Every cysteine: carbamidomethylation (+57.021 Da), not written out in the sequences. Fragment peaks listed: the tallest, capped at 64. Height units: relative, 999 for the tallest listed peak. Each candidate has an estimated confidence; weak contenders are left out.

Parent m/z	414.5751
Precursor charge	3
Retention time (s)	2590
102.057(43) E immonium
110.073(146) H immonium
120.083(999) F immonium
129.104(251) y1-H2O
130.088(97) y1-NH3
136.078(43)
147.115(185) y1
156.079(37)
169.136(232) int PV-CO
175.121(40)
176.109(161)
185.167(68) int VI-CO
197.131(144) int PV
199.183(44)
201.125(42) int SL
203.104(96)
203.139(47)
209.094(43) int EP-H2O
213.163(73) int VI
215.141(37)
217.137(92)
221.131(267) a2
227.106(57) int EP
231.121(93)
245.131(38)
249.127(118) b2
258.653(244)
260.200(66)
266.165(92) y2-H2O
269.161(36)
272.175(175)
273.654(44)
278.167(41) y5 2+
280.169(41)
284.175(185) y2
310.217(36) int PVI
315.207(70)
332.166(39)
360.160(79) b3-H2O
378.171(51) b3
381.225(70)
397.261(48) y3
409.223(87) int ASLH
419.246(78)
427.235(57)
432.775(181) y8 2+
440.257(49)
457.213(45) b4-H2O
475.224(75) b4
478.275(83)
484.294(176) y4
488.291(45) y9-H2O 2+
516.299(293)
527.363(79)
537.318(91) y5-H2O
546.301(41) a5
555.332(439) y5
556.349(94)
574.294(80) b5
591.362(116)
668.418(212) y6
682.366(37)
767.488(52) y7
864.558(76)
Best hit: FTEPVIASLHK - 99%
PTMs: none
Chemical formula: C58H92N14O16
Error: +17.6 ppm
Intensity explained: 66%
Cleavages seen: 9 of 10
Protein's organism: Carnobacterium maltaromaticum
Neutral mass: 1240.703 Da

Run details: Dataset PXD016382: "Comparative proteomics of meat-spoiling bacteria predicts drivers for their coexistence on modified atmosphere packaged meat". Experimental condition: material: bacterial cells; medium: meat simulation medium; time: exponential growth phase. Proteolytic enzyme: trypsin. Data were collected with HCD fragmentation on Q Exactive HF-X.